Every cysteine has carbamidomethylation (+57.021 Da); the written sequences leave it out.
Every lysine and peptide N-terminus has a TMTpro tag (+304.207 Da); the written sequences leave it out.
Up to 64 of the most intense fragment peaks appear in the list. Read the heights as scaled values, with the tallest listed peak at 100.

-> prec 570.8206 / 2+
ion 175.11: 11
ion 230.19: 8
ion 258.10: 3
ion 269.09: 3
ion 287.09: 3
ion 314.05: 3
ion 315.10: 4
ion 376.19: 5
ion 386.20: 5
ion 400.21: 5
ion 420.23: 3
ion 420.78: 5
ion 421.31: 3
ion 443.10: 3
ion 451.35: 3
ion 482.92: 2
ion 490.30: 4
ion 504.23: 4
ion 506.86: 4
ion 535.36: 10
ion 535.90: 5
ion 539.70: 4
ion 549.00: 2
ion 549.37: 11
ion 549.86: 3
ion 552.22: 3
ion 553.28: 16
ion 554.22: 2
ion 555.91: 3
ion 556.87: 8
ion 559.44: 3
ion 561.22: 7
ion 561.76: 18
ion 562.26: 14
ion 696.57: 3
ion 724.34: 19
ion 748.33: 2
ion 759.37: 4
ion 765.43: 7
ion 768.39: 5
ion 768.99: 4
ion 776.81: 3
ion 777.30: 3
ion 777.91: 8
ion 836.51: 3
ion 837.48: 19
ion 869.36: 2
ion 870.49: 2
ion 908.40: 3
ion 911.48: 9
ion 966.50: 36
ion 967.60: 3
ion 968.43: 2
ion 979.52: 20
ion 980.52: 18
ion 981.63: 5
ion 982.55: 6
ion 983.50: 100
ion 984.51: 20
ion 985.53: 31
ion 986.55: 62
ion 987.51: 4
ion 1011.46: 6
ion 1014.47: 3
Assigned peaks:
y1 +R	175.11
y6	765.43
b1 +A	376.19
b2 +N	490.30
b4 +AY	724.34
b5 +L	837.48
b6 +E	966.50
y2-17	287.09
y3-17	400.21
y6-17	748.33
precursor-18^2	561.76
b6 isotope	967.60
Peptide call: ANAYLER, probability 98%
Formula: C44[13C]7H82N12[15N]2O15
Theoretical neutral mass: 1139.6260 Da
Precursor error: +0.6 ppm
Matched intensity: 22%
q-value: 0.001
Protein match: Phage integrase family protein (KY5_2584, A0A291Q7M3)
Location: 332-338
Taxon: Streptomyces formicae
Precursor neutral mass: 1139.627 Da
Residues the ladder does not order: A3-Y4

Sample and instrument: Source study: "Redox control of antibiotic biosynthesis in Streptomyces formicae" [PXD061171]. Organism of origin: Streptomyces formicae. Sample conditions: material: whole-cell biomass; medium: SFM agar; time: 5 days growth. The protease used was trypsin. For these measurements the instrument was Orbitrap Eclipse and fragmentation was done by CID. Fragment m/z values are accurate only to about 0.5.